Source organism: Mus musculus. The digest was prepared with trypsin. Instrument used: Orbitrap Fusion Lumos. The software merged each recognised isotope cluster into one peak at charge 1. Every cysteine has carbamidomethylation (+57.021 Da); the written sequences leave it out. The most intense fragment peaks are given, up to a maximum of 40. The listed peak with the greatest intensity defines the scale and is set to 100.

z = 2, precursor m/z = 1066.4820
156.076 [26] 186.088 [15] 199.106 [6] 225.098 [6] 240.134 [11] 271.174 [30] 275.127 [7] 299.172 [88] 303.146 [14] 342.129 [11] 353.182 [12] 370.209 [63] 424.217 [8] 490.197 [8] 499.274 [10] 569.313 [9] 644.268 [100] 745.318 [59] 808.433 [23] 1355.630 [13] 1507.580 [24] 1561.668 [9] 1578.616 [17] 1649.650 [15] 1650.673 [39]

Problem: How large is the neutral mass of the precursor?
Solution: Mass (neutral) 2130.949 Da, computed as (m/z − 1.00728) × 2.

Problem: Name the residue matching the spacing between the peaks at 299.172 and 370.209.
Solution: gap=71.037; residue=alanine (A); residue mass=71.037

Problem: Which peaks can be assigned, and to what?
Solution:
y1	156.08
y2	303.15
y5	644.27
y6	745.32
y12	1507.58
y13	1578.62
y14	1649.65
b2	186.09
b3	299.17
b4	370.21
b4-NH3	353.18
a3	271.17
internal TP	199.11
internal PDE	342.13

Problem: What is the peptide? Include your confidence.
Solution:
1) NALAIAANCCQSITPDEFH: near certain, 99%